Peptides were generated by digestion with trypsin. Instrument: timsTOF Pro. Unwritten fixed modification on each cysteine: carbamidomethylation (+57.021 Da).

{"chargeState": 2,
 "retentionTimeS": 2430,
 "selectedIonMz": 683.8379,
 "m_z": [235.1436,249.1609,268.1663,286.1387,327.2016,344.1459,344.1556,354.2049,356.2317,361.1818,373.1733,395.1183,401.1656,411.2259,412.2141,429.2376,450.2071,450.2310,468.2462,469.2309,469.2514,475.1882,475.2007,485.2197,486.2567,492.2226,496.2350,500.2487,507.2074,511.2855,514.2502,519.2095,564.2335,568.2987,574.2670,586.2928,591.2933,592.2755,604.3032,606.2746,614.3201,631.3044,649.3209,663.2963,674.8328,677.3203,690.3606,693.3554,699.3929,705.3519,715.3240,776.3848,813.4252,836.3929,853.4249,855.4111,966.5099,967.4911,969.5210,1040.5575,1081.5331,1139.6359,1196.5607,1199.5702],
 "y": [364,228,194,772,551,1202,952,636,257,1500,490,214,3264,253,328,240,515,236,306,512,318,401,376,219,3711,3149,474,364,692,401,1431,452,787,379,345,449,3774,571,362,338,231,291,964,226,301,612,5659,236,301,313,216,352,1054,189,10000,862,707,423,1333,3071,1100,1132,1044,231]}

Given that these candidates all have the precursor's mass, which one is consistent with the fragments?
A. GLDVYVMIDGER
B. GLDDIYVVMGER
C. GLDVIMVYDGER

It is B, GLDDIYVVMGER. Series b and y, matched ions: 4 for A, 13 for B and 4 for C.

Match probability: 99%
Fragment matches: 286.1387 [b3]; 344.1459 [int. LDD]; 344.1556 [y3-NH3]; 361.1818 [y3]; 373.1733 [a4]; 401.1656 [b4]; 475.2007 [y4-NH3]; 486.2567 [a5]; 492.2226 [y4]; 496.2350 [b5-H2O]; 507.2074 [int. DDIY]; 514.2502 [b5]; 574.2670 [y5-NH3]; 591.2933 [y5]; 649.3209 [a6]; 674.8328 [parent-H2O²⁺]; 677.3203 [b6]; 690.3606 [y6]; 776.3848 [b7]; 836.3929 [y7-NH3]; 853.4249 [y7]; 966.5099 [y8]; 1081.5331 [y9]; 1196.5607 [y10]
Likely co-fragmented peptide: NLVAGVNLYTFR/2 at m/z 683.88, with 327.2016 [b3]; 813.4252 [y6]; 969.5210 [y8]; 1040.5575 [y9]